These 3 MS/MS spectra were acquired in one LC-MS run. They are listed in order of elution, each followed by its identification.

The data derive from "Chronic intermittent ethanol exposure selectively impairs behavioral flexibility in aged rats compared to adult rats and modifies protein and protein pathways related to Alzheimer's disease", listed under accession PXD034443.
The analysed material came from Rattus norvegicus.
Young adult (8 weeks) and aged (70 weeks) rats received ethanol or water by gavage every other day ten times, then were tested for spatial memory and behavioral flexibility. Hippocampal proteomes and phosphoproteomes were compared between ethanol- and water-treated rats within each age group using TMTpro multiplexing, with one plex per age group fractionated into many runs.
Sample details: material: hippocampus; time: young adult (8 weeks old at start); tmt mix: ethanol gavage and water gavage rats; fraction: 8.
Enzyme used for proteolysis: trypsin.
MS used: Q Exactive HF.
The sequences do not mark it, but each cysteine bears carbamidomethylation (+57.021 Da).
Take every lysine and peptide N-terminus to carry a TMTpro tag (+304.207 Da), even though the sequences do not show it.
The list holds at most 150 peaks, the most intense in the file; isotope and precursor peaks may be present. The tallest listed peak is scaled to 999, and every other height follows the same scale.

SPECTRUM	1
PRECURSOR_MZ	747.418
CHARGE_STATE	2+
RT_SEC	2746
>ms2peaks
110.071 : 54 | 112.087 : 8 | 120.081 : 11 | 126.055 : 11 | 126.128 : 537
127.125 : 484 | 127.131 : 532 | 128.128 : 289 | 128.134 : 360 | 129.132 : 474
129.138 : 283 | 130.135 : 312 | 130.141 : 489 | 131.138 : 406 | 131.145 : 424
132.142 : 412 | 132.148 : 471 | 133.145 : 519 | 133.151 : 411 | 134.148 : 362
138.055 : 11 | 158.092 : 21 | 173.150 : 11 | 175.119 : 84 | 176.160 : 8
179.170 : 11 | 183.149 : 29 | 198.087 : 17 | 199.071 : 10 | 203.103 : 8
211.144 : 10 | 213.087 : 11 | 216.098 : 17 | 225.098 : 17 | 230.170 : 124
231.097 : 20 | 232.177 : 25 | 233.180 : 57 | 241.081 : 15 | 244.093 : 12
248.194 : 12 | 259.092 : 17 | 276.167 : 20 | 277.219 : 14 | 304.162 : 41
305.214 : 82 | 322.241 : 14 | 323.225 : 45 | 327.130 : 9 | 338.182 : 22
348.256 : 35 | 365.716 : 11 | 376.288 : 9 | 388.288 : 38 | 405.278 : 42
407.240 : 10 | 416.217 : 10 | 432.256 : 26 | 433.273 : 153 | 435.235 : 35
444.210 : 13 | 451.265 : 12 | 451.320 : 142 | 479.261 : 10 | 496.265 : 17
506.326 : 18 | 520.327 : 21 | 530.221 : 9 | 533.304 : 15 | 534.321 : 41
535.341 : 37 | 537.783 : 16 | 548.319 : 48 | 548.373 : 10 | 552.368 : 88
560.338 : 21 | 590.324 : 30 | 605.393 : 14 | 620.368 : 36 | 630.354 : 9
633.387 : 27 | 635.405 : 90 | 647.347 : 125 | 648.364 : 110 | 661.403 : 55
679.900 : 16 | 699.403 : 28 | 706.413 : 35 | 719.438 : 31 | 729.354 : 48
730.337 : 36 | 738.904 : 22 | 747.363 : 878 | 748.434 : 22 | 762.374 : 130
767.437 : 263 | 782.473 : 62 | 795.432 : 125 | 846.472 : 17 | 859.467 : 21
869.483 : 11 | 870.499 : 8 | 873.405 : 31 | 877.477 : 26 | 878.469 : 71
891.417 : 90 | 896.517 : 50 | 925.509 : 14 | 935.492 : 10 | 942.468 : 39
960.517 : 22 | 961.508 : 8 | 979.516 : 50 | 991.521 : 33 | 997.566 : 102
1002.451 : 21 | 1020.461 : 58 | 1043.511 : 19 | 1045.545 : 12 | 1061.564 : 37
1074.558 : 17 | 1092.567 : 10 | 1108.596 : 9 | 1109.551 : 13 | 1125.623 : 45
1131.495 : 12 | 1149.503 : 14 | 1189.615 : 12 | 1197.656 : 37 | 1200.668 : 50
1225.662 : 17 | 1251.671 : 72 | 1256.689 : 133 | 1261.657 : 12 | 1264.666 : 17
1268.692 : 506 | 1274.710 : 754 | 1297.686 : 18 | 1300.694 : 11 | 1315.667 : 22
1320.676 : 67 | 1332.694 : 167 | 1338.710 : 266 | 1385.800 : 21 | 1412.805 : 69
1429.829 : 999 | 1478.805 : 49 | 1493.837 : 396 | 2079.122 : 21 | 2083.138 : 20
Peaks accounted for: 120.081 (Imm-F); 126.128 (reporter); 127.125 (reporter); 127.131 (reporter); 128.128 (reporter); 128.134 (reporter); 129.132 (reporter); 129.138 (reporter); 130.135 (reporter); 130.141 (reporter); 131.138 (reporter); 131.145 (reporter); 132.142 (reporter); 132.148 (reporter); 133.145 (reporter); 133.151 (reporter); 134.148 (reporter); 305.214 (intact tag); 405.278 (a1); 433.273 (b1); 451.320 (y1); 506.326 (a2); 534.321 (b2); 535.341 (y2-17); 552.368 (y2); 620.368 (a3); 630.354 (b3-18); 635.405 (y3-64); 648.364 (b3); 699.403 (y3); 738.904 (parent-17(2+)); 767.437 (a4); 782.473 (y4-64); 795.432 (b4); 846.472 (y4); 878.469 (b5-64); 896.517 (y5-64); 942.468 (b5); 960.517 (y5); 979.516 (b6-64); 997.566 (y6-64); 1043.511 (b6); 1061.564 (y6); 1493.837 (parent)
ID: QTNFM(ox)TK
P(correct): 90%
Elemental formula: C53[13C]14H110N12[15N]4O19S
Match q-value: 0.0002

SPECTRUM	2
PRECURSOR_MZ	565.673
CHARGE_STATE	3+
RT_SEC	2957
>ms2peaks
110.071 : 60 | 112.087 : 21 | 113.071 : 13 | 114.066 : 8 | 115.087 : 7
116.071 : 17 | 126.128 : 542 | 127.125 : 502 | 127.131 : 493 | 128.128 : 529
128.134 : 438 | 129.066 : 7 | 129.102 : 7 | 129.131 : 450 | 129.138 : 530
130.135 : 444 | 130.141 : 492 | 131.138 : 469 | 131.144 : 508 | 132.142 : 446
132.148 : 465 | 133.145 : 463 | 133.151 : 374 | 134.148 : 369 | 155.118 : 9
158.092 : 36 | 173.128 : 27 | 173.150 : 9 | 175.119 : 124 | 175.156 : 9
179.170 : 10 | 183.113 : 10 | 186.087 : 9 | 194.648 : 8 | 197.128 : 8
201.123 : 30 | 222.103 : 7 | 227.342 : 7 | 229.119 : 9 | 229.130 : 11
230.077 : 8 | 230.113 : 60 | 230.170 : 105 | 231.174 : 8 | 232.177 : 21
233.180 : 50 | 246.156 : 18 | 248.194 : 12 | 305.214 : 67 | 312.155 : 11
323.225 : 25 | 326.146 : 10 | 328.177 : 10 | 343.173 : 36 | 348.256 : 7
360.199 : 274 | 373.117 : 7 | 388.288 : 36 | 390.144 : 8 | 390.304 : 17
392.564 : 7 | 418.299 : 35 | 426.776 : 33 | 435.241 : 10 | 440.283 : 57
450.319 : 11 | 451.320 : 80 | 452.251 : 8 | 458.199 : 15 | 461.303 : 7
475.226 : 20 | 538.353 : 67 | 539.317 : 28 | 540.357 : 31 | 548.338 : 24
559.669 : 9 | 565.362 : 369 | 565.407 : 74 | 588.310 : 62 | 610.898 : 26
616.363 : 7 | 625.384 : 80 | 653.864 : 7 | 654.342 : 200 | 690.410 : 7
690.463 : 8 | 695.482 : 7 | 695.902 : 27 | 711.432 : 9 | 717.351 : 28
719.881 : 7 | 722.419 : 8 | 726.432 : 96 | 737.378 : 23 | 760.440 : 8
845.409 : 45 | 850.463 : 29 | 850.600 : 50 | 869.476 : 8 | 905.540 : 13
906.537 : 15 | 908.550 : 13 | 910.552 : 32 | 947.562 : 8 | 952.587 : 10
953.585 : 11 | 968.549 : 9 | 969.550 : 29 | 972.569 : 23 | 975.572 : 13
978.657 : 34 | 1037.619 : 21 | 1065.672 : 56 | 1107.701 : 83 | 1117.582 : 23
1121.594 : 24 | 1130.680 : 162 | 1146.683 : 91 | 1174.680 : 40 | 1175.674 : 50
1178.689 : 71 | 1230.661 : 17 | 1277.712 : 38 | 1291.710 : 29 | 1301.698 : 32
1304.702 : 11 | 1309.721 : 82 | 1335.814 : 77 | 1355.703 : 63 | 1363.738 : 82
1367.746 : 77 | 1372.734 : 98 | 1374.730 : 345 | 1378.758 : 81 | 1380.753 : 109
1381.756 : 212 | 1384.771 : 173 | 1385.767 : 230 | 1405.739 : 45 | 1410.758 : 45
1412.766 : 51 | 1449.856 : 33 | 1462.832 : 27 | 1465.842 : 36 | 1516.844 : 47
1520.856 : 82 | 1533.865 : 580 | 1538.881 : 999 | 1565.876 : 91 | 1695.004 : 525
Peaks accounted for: 112.087 (Imm-R-17); 126.128 (reporter); 127.125 (reporter); 127.131 (reporter); 128.128 (reporter); 128.134 (reporter); 129.131 (reporter); 129.138 (reporter); 130.135 (reporter); 130.141 (reporter); 131.138 (reporter); 131.144 (reporter); 132.142 (reporter); 132.148 (reporter); 133.145 (reporter); 133.151 (reporter); 134.148 (reporter); 158.092 (y1-17); 175.119 (y1); 229.130 (y2-17); 246.156 (y2); 305.214 (intact tag); 343.173 (y3-17); 360.199 (y3); 390.304 (a1); 418.299 (b1); 458.199 (y4-17); 475.226 (y4); 559.669 (parent-18(3+)); 588.310 (y5); 610.898 (b5(2+)); 717.351 (y6); 845.409 (y7); 850.600 (b2); 978.657 (b3); 1107.701 (b4); 1277.712 (y8); 1335.814 (b6); 1449.856 (b7); 1695.004 (parent)
ID: LKQEIDNAR
P(correct): 90%
Elemental formula: C61[13C]14H129N17[15N]4O22
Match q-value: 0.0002

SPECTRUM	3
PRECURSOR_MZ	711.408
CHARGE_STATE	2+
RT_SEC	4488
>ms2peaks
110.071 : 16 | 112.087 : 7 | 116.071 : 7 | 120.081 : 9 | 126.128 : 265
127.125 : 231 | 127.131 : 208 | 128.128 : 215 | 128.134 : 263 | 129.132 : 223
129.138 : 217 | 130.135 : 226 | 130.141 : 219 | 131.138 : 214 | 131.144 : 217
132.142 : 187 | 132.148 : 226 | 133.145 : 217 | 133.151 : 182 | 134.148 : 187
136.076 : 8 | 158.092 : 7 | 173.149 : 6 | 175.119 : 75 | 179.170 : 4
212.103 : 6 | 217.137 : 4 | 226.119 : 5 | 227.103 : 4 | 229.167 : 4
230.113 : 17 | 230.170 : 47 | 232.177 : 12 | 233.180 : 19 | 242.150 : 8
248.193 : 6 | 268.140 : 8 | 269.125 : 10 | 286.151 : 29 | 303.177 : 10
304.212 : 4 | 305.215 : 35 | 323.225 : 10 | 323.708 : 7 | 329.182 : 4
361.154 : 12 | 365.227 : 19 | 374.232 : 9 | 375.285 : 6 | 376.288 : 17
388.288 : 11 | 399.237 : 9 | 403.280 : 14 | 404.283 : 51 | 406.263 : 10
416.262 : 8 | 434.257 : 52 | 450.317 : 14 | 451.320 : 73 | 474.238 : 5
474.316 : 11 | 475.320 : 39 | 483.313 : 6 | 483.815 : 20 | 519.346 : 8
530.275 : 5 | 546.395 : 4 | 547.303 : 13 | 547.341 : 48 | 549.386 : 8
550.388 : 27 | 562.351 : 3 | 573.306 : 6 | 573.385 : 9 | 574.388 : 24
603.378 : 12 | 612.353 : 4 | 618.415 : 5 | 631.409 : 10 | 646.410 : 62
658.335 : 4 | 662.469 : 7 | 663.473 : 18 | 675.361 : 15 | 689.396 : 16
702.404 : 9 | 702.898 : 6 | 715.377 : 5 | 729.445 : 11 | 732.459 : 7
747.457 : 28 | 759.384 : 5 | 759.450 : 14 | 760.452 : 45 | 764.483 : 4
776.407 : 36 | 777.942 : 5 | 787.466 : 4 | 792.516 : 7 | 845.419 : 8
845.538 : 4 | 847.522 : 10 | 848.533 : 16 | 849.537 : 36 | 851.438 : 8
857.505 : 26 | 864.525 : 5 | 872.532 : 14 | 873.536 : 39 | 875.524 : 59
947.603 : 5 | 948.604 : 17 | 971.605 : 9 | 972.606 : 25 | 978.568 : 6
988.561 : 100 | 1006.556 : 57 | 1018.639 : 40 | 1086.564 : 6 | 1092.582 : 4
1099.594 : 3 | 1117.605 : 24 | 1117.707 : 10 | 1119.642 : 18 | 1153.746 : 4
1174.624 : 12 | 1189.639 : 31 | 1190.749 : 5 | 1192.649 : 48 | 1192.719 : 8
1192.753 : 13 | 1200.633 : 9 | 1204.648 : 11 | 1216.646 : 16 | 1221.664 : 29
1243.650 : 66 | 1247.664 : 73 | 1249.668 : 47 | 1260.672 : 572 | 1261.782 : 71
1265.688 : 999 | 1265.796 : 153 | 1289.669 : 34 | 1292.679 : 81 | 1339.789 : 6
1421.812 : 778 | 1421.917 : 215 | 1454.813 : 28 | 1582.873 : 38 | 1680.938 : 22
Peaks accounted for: 112.087 (Imm-R-17); 126.128 (reporter); 127.125 (reporter); 127.131 (reporter); 128.128 (reporter); 128.134 (reporter); 129.132 (reporter); 129.138 (reporter); 130.135 (reporter); 130.141 (reporter); 131.138 (reporter); 131.144 (reporter); 132.142 (reporter); 132.148 (reporter); 133.145 (reporter); 133.151 (reporter); 134.148 (reporter); 158.092 (y1-17); 175.119 (y1); 286.151 (y2-17); 303.177 (y2); 305.215 (intact tag); 399.237 (y3-17); 406.263 (a1); 416.262 (y3); 434.257 (b1); 519.346 (a2); 530.275 (y4-17); 547.303 (y4); 547.341 (b2); 618.415 (a3); 646.410 (b3); 658.335 (y5-17); 675.361 (y5); 702.404 (parent-18(2+)); 729.445 (b4-18); 747.457 (b4); 759.384 (y6-17); 776.407 (y6); 857.505 (b5-18); 978.568 (a6); 988.561 (y8); 1006.556 (b6); 1119.642 (b7); 1421.812 (parent)
ID: ELVTQMIQR
P(correct): 90%
Elemental formula: C55[13C]7H109N15[15N]2O18S
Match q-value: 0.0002